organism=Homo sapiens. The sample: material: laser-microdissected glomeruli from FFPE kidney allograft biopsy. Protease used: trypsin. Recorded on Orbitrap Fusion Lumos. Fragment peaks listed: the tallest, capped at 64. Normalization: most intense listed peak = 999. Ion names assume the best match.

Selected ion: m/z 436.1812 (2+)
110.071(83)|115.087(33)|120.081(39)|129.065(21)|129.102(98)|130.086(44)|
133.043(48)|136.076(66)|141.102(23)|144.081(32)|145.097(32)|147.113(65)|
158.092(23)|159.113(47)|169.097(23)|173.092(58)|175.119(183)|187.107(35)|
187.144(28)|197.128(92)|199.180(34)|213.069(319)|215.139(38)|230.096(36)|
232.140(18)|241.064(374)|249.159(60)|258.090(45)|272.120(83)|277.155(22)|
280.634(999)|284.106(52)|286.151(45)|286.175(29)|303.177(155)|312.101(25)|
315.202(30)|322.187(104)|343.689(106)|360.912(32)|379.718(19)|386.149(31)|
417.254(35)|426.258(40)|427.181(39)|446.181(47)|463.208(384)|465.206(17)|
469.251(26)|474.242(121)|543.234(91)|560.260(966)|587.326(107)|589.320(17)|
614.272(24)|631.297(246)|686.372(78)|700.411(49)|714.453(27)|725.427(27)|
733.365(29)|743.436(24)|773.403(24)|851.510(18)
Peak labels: {"y(1)": 175.12, "y(2)": 303.18, "y(3)": 463.21, "y(4)": 560.26, "y(4)++": 280.63, "y(5)": 631.30, "b(2)": 241.06, "b(3)": 312.10, "y(1)-NH3": 158.09, "y(2)-NH3": 286.15, "y(3)-NH3": 446.18, "y(4)-NH3": 543.23, "y(4)-NH3++": 272.12, "y(5)-NH3": 614.27, "a(2)": 213.07, "a(3)": 284.11, "int(PA-CO)": 141.10, "int(PA)": 169.10, "int(PC(cam)-CO)": 230.10, "int(PC(cam))": 258.09, "int(PC(cam)Q)": 386.15, "Imm-C(cam)": 133.04}
Sequence: C(pyrocam)PAPC(cam)QR
ID confidence: leaning
Other possibilities: none
Precursor neutral mass: 870.348 Da